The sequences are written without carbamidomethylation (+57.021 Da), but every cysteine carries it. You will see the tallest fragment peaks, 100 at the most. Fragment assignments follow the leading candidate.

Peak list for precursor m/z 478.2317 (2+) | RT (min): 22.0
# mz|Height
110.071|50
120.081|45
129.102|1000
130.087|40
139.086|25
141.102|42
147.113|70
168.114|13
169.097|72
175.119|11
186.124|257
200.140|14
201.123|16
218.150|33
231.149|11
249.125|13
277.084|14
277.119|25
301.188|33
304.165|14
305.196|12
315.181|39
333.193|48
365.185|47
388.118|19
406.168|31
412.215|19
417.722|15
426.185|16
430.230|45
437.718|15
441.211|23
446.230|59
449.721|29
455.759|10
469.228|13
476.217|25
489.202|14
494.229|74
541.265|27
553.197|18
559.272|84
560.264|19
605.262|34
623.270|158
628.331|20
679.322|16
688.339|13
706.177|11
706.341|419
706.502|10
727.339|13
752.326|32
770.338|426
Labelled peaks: y1 at 147.113, y2 at 218.150, y3 at 365.185, y4 at 494.229, y5 at 623.270, y6 at 770.338, y7 2+ at 449.721, b2 at 186.124, b3 at 333.193, y1-H2O at 129.102, y1-NH3 at 130.087, y2-H2O at 200.140, y2-NH3 at 201.123, y3-CH4SO at 301.188, y4-CH4SO at 430.230, y4-H2O at 476.217, y5-CH4SO at 559.272, y5-H2O at 605.262, y6-CH4SO at 706.341, y6-H2O at 752.326, y7-CH4SO 2+ at 417.722, y7-NH3 2+ at 441.211, b2-H2O at 168.114, b2-NH3 at 169.097, b3-H2O at 315.181, a3 at 305.196, prec-CH4SO 2+ at 446.230, prec-H2O 2+ at 469.228, FE-CO internal at 249.125, EM(ox) internal at 277.084, FE internal at 277.119, FEEM(ox) internal at 553.197, imm(F) at 120.081
Interpretation: GKFEEM(ox)AK
Estimated confidence: 0.99
Calculated monoisotopic mass: 954.4481 Da
Precursor mass error: +0.8 ppm
Bond coverage: 7 of 7
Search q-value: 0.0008
From protein: High mobility group protein B2 (hmgb2a, A0A8M1N808)
Species: Danio rerio
Measured neutral mass: 954.449 Da

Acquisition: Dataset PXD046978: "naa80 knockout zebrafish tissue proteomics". The sample was obtained from Danio rerio. Zebrafish carrying CRISPR knockout alleles of naa80, the actin N-terminal acetyltransferase, were used to test whether Naa80 acetylates actins in vivo. Skeletal muscle, heart and gut from wild-type, heterozygous and homozygous (two allele) adult fish were analysed by shotgun proteomics to read actin N-terminal acetylation status. Conditions of this sample: material: gut; genotype: wild type. The sample was digested using trypsin. Peptides were fragmented with HCD and the spectra were recorded on Orbitrap Exploris 480.